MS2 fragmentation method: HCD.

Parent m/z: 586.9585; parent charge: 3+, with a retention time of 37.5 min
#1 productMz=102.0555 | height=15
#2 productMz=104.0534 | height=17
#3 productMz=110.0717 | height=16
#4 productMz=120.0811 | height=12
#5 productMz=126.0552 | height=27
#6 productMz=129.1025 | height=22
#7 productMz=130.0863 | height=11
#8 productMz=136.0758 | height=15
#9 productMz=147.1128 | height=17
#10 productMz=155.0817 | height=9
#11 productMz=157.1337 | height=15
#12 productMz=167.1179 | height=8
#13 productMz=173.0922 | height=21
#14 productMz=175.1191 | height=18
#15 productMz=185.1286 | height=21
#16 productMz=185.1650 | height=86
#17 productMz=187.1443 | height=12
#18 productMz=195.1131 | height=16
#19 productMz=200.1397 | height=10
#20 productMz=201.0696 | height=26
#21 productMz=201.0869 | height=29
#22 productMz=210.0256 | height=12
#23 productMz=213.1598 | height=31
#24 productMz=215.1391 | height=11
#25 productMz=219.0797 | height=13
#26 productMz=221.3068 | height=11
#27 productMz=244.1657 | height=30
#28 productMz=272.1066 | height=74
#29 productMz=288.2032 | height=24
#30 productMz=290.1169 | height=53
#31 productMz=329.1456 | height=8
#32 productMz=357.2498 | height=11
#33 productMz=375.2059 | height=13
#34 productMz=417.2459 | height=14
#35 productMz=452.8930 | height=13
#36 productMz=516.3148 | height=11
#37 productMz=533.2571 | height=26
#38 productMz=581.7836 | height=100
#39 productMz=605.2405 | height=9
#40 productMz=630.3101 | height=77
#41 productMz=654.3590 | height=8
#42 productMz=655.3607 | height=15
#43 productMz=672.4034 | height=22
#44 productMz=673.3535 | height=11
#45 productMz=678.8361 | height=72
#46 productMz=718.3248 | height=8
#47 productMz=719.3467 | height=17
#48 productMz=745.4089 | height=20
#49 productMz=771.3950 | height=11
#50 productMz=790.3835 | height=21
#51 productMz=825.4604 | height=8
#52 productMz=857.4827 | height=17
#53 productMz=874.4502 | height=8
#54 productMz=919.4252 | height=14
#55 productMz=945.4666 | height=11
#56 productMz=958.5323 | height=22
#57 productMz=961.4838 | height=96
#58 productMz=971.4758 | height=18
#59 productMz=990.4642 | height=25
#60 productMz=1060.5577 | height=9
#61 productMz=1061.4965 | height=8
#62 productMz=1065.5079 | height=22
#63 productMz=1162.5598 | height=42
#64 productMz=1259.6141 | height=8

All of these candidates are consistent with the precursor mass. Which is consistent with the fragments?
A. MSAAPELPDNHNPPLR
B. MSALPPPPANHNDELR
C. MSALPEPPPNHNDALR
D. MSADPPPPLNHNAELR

MSALPPPPANHNDELR, candidate B.

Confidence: secure, 99%
Ions assigned: 175.1191 = y1 +R | 288.2032 = y2 +L | 417.2459 = y3 +E | 1065.5079 = y9 | 533.2571 = y9^2 | 1162.5598 = y10 +P | 581.7836 = y10^2 | 1259.6141 = y11 +P | 630.3101 = y11^2 | 678.8361 = y12^2 +P | 219.0797 = b2 +MS | 290.1169 = b3 +A | 201.0696 = b2-H2O | 272.1066 = b3-H2O | 157.1337 = int AL-CO | 167.1179 = int PP-CO | 185.1286 = int AL | 195.1131 = int PP | 102.0555 = imm E | 104.0534 = imm M | 110.0717 = imm H